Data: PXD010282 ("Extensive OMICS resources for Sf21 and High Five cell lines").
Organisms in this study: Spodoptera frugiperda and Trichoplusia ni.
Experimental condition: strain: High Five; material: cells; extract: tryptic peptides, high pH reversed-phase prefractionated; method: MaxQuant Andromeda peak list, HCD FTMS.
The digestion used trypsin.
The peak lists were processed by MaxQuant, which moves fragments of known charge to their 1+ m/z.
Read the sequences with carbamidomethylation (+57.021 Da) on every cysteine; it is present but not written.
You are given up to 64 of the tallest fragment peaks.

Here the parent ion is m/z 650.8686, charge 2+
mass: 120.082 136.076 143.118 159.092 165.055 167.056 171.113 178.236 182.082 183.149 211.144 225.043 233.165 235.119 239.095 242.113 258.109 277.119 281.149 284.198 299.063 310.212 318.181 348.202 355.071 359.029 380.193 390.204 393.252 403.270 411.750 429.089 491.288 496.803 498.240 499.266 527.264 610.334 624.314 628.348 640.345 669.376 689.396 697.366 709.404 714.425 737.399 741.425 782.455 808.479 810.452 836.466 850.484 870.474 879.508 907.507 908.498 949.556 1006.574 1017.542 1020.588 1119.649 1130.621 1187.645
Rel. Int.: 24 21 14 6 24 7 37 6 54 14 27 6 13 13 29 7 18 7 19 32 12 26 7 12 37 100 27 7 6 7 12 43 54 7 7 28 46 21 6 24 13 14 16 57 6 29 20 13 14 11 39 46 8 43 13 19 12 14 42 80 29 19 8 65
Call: LGLFELHPLVY, secure
Formula: C65H97N13O15
Monoisotopic mass: 1299.7227 Da
Error: -0.0 ppm
Bonds covered: 10 of 10
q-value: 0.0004
Species: Trichoplusia ni
Precursor neutral mass: 1299.723 Da
Identified fragments: y1 = 182.082, y2 = 281.149, y4 = 491.288, y5 = 628.348, y6 = 741.425, y7 = 870.474, y8 = 1017.542, y9 = 1130.621, y10 = 1187.645, b2 = 171.113, b3 = 284.198, b7 = 810.452, b8 = 907.507, b9 = 1020.588, b10 = 1119.649, a2 = 143.118, a7 = 782.455, a8 = 879.508, int. PLV = 310.212, int. GLF = 318.181, int. LHP = 348.202, int. ELH = 380.193, int. LFE = 390.204, int. FELH = 527.264, imm(F) = 120.082, imm(Y) = 136.076